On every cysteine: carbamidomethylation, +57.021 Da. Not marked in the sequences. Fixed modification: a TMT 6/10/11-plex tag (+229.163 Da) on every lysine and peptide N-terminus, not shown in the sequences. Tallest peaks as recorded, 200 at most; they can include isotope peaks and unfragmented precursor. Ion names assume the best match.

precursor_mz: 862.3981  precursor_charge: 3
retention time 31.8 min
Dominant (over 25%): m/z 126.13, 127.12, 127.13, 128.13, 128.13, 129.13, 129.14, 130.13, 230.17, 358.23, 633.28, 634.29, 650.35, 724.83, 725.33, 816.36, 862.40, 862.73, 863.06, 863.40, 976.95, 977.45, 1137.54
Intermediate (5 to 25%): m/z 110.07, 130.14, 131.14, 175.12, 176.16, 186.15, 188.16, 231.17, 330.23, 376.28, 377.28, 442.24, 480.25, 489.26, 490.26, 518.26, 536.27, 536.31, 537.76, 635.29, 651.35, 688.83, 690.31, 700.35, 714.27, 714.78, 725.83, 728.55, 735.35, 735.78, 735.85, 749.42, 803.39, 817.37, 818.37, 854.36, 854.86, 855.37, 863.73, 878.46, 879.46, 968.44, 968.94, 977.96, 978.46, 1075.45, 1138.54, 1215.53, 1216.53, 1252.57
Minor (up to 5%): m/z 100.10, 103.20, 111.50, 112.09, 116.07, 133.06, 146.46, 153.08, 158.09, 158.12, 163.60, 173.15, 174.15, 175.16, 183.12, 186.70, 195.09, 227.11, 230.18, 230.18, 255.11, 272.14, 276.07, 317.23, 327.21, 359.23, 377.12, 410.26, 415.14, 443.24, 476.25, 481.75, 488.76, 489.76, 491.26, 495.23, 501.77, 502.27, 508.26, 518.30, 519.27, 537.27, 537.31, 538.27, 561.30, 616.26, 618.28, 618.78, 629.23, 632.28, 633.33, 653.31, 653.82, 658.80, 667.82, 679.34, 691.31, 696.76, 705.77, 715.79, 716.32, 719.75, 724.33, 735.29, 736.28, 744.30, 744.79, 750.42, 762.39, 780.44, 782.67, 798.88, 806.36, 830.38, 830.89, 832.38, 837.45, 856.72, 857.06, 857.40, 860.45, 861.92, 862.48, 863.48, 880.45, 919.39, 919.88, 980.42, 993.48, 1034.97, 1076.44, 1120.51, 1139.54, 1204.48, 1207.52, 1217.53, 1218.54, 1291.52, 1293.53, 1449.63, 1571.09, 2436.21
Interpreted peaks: y1 +K at 376.28, y2 +C at 536.31, y3 +N at 650.35, y4 +V at 749.42, y5 +E at 878.46, y6 +D at 993.48, y8 +GS at 1137.54, y9 +D at 1252.57, y15(2+) at 976.95, b1 +Q at 358.23, b2 +C at 518.26, b3 +N(+0.98) at 633.28, b4 +G at 690.31, b5 +I at 803.39, b6(2+) +R at 480.25, b7(2+) +D at 537.76, b10(2+) +CVD at 724.83, b13(2+) +GSD at 854.36, y2-H2O at 518.30, y5-H2O at 860.45, y8-NH3 at 1120.51, y15-NH3(2+) at 968.44, b3-NH3 at 616.26, b8-H2O at 1216.53, b9-NH3(2+) at 658.80, b10-NH3(2+) at 716.32, a1 at 330.23, parent-NH3(3+) at 856.72, parent(3+) at 862.40, int(RD) at 272.14, int(CN(+0.98)) at 276.07, int(GIR) at 327.21, int(N(+0.98)GIR) at 442.24, immonium R-NH3 at 112.09, cleaved tag at 230.17, tag reporter at 126.13, tag reporter at 127.12, tag reporter at 127.13, tag reporter at 128.13, tag reporter at 128.13, tag reporter at 129.13, tag reporter at 129.14, tag reporter at 130.13, tag reporter at 130.14, tag reporter at 131.14, cleaved tag iso1 at 231.17, b1 iso1 at 359.23, y1 iso1 at 377.28, int(N(+0.98)GIR) iso1 at 443.24, y2 iso1 at 537.31, b7(2+) iso1 at 538.27, b3 iso1 at 634.29, b3 iso2 at 635.29, y3 iso1 at 651.35, b4 iso1 at 691.31, b10(2+) iso1 at 725.33, b10(2+) iso2 at 725.83, y4 iso1 at 750.42, b13(2+) iso1 at 854.86, b13(2+) iso2 at 855.37, parent-NH3(3+) iso1 at 857.06, parent-NH3(3+) iso2 at 857.40, parent(3+) iso1 at 862.73, parent(3+) iso2 at 863.06, parent(3+) iso3 at 863.40, y5 iso1 at 879.46, y5 iso2 at 880.45, y15-NH3(2+) iso1 at 968.94, y15(2+) iso1 at 977.45, y15(2+) iso2 at 977.96, y15(2+) iso3 at 978.46, y8 iso1 at 1138.54, y8 iso2 at 1139.54, b8-H2O iso1 at 1217.53, b8-H2O iso2 at 1218.54
Leading candidate: QCN(+0.98)GIRDCVDGSDEVNCK
Probability correct: 99%
Also possible: none
Molecular formula: C96[13C]8H171N29[15N]2O39S3 | Theoretical neutral mass: 2584.1722 Da | Precursor mass error: +0.1 ppm | Bonds covered: 15 of 17 | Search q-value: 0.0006 | Protein match: Very low-density lipoprotein receptor (Vldlr, P98156) | Residues: 296-313 | Protein's organism: Mus musculus | Neutral mass: 2584.172 Da

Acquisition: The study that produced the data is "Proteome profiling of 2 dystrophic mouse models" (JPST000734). Taxonomy: Mus musculus. Recorded for this sample: strain: C57BL/6 background; material: tibialis anterior muscle; health: mixed: healthy and Duchenne muscular dystrophy models; time: 16 weeks of age; multiplexed genotypes: wild type, mdx, mdx52 (3 mice each); fraction: IEF fraction 09. The proteins had been digested by trypsin. The spectra come from Q Exactive, and fragmentation was by HCD.